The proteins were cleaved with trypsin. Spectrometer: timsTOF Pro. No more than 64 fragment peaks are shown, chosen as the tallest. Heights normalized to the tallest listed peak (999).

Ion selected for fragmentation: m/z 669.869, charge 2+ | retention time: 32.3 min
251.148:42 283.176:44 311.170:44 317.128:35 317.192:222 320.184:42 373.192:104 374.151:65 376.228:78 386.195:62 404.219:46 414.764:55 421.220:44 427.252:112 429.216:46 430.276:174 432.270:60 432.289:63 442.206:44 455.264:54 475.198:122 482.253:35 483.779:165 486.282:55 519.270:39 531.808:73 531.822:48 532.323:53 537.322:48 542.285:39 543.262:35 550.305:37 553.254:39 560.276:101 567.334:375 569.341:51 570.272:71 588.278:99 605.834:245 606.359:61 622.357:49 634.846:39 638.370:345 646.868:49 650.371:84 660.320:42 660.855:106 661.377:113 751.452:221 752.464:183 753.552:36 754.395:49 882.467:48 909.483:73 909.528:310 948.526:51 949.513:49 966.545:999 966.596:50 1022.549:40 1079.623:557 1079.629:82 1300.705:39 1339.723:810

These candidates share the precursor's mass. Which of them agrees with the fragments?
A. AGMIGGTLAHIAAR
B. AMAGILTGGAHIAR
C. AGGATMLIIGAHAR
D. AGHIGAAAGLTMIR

AGMIGGTLAHIAAR, choice A. Matched b and y ions per candidate: 15 for A, 1 for B, 1 for C and 1 for D.

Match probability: 99%
Peaks accounted for: 251.148 is int. HI, 317.192 is y3+, 373.192 is b4+, 376.228 is y7++, 430.276 is y4+, 455.264 is y9++, 483.779 is y10++, 531.808 is y11-NH3++, 550.305 is y5-NH3+, 567.334 is y5+, 570.272 is b7-H2O+, 588.278 is b7+, 605.834 is y12++, 638.370 is y6+, 660.855 is precursor-H2O++, 751.452 is y7+, 754.395 is b9-H2O+, 909.528 is y9+, 948.526 is y10-H2O+, 949.513 is y10-NH3+, 966.545 is y10+, 1022.549 is b11+, 1079.629 is y11+